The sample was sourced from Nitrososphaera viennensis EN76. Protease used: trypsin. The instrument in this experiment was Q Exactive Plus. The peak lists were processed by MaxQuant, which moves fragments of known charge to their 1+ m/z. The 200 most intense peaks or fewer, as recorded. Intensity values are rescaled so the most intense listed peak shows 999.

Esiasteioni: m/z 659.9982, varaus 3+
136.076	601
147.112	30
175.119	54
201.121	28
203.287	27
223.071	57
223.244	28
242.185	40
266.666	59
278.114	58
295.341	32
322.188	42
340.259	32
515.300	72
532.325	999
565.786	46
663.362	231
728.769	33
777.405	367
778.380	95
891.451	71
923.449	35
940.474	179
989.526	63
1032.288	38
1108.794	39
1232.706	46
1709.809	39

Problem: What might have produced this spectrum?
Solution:
1) LKEYEDIFYNMPLFR	confident

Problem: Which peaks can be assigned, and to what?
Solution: y4 = 532.325 | immonium Y = 136.076 | y6 = 777.405 | y5 = 663.362 | y7 = 940.474 | y4-NH3 = 515.300 | b7 = 891.451 | y4²⁺ = 266.666 | int YN = 278.114 | y1 = 175.119 | y2 = 322.188 | b2 = 242.185 | y7-NH3 = 923.449

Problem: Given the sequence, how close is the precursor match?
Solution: Calculated m/z 659.9975 implies an error of +1.1 ppm.

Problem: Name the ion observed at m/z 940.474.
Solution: m/z 940.474: y7, the last 7 residues (YNMPLFR), charge 1+.